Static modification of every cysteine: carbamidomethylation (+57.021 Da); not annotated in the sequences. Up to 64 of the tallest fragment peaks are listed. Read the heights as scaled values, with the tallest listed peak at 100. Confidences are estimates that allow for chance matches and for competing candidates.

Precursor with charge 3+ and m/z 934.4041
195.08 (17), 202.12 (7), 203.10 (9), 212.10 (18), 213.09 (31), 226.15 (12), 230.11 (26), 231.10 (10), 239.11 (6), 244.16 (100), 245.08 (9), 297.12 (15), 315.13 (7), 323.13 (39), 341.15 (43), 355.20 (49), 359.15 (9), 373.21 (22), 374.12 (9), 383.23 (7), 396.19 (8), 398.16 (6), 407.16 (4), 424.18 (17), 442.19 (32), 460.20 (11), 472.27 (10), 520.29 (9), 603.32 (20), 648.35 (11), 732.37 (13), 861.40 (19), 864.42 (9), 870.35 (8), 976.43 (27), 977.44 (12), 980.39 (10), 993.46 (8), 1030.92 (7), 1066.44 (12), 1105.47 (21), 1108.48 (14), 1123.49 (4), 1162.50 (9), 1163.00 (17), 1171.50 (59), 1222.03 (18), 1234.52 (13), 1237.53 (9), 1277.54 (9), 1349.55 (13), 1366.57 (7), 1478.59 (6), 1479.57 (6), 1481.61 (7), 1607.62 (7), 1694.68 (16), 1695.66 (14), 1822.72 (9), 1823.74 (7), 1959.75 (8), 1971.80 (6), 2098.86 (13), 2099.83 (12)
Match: ETQTPLATHQSEEDEEDEEMVEPK (confidence 99%)
Modifications: none
Elemental formula: C114H177N29O51S
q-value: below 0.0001
Protein match: Cytoplasmic dynein 1 intermediate chain 1 (Dync1i1, O88485)
Residues: 152-175
Neutral mass: 2800.190 Da
Residues the ladder does not order: E1-T2, P5-L6, P23-K24
Fragment ions: TQ-CO internal at 202.12, a2 at 203.10, TQ-H2O internal at 212.10, b2-H2O at 213.09, y2-H2O at 226.15, TQ internal at 230.11, b2 at 231.10, TH internal at 239.11, y2 at 244.16, ED internal at 245.08, b3-H2O at 341.15, y3-H2O at 355.20, b3 at 359.15, y3 at 373.21, EED internal at 374.12, TPLA internal at 383.23, b4-H2O at 442.19, b4 at 460.20, y4 at 472.27, PLATH internal at 520.29, y5 at 603.32, PLATHQ internal at 648.35, y6 at 732.37, y7 at 861.40, y8 at 976.43, y16²⁺ at 980.39, y17²⁺ at 1030.92, y18²⁺ at 1066.44, y9 at 1105.47, y20-H2O²⁺ at 1162.50, y20-NH3²⁺ at 1163.00, y20²⁺ at 1171.50, y21²⁺ at 1222.03, y10 at 1234.52, y22-NH3²⁺ at 1277.54, y11 at 1349.55, y12 at 1478.59, y13 at 1607.62, y14 at 1694.68, y15 at 1822.72, y16 at 1959.75

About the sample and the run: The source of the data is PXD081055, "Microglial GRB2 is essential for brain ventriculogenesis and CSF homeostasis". The sample was prepared from Mus musculus. The sample: material: whole brain; genotype: wild type (Grb2 fl/fl control). Enzyme: trypsin. Instrument used: Q Exactive Plus. Fragmentation used: HCD.